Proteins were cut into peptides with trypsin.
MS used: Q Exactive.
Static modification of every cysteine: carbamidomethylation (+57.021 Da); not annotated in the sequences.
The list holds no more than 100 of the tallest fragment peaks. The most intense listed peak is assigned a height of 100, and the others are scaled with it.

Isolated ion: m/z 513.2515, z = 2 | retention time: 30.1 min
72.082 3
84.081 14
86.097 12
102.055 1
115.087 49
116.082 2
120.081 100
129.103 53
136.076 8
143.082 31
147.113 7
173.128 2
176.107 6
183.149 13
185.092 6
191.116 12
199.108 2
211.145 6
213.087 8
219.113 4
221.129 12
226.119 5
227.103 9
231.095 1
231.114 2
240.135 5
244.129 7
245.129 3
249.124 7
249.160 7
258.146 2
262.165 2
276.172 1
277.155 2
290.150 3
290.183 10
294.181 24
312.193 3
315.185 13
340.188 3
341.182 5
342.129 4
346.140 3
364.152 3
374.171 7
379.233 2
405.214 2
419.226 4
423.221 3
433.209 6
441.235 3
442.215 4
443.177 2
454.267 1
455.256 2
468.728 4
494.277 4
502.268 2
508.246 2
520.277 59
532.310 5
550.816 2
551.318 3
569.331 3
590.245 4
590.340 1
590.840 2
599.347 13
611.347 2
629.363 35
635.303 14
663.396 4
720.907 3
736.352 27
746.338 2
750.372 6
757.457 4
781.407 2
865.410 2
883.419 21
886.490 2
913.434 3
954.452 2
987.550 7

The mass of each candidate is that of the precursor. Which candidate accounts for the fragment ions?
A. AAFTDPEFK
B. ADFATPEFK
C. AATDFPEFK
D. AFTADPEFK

Candidate A, AAFTDPEFK. A count of matched b and y ions gives 11 for A, 5 for B, 9 for C and 7 for D.

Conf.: confident
Explained peaks: 84.081 (immonium K-NH3); 102.055 (immonium E); 115.087 (a2+); 120.081 (immonium F); 129.103 (y1-H2O+); 143.082 (b2+); 147.113 (y1+); 185.092 (int. DP-CO); 191.116 (int. AF-CO); 199.108 (int. PE-CO); 213.087 (int. DP); 219.113 (int. AF); 221.129 (int. FT-CO); 227.103 (int. PE); 231.114 (int. FT-H2O); 249.124 (int. FT); 276.172 (y2-H2O+); 277.155 (y2-NH3+); 290.150 (b3+); 294.181 (y2+); 342.129 (int. DPE); 346.140 (int. FTD-H2O); 364.152 (int. FTD); 374.171 (int. PEF); 405.214 (y3-H2O+); 423.221 (y3+); 433.209 (y7-H2O++); 442.215 (y7++); 443.177 (int. TDPE); 468.728 (y8-H2O++); 502.268 (y4-H2O+); 520.277 (y4+); 635.303 (y5+); 736.352 (y6+); 865.410 (y7-H2O+); 883.419 (y7+); 954.452 (y8+)